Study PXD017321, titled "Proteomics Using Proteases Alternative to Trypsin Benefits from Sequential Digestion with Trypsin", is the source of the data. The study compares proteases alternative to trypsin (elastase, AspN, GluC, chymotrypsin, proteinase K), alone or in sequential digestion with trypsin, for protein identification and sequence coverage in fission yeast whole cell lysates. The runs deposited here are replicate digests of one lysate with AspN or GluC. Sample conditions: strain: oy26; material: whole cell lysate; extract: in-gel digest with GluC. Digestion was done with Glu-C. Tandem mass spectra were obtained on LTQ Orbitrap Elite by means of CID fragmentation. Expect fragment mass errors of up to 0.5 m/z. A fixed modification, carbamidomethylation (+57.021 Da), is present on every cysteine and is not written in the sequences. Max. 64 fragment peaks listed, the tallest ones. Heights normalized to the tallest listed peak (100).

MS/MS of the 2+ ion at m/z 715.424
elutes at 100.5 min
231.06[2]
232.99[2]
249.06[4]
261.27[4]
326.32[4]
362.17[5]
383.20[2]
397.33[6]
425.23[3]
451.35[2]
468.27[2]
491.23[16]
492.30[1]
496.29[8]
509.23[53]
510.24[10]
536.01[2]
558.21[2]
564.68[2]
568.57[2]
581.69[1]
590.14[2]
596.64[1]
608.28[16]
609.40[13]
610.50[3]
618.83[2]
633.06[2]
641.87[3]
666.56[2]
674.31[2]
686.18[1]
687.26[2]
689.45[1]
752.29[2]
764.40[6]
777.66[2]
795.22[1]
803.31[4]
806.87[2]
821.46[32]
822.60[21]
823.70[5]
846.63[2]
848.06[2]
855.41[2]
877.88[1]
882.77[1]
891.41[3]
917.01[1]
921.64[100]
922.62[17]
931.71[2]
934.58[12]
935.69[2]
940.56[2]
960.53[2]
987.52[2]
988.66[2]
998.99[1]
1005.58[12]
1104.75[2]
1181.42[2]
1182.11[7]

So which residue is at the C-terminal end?
Glutamate, written E.

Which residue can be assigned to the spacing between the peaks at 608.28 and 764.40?
Observed 156.12, residue mass 156.10, matched to arginine (R).

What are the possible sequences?
#1 VLLVAIGRVPYTE 0.99

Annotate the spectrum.
b9 921.64, y4 509.23, y7 821.46, b8 822.60, b9 isotope 922.62, y4-H2O 491.23, y5 608.28, y8 934.58, y9 1005.58, y4 isotope 510.24, b5 496.29, a4 397.33, y6 764.40, b8 isotope 823.70, b3 326.32, y7-H2O 803.31, y2 249.06, b12 2+ 641.87, b4 425.23, b7 666.56, y10 1104.75, y9-H2O 987.52, y6 2+ 383.20, y8 isotope 935.69, y4-H2O isotope 492.30

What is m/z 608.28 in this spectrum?
What appears at m/z 608.28 is y5, namely the last 5 residues (VPYTE), charge 1+.

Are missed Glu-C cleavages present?
The peptide contains none.

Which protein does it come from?
Dihydrolipoyl dehydrogenase, mitochondrial (dld1, O00087), residues 310 to 322.

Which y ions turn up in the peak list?
y2, y4, y5, y6, y7, y8, y9 and y10.